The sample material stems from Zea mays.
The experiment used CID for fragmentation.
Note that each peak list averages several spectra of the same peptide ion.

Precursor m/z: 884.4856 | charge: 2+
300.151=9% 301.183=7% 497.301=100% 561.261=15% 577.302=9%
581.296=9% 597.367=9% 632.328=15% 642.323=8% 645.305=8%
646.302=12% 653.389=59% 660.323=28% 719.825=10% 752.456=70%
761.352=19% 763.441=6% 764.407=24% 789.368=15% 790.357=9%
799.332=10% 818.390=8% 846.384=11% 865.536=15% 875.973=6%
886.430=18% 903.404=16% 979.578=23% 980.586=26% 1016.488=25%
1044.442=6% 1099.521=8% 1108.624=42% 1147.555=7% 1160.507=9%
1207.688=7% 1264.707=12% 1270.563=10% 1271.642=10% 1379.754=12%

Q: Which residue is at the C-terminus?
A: K (lysine).

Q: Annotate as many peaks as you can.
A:
- 301.183: y3
- 497.301: y5
- 653.389: y7
- 752.456: y8
- 865.536: y9
- 979.578: y10
- 1108.624: y11
- 1207.688: y12
- 1264.707: y13
- 561.261: b6
- 660.323: b7
- 789.368: b8
- 903.404: b9
- 1016.488: b10
- 1271.642: b13
- 642.323: b7-H2O
- 632.328: a7
- 980.586: y10 isotope

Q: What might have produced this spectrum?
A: AVAFDGVENIVGVPVGPK
Estimated confidence: 99%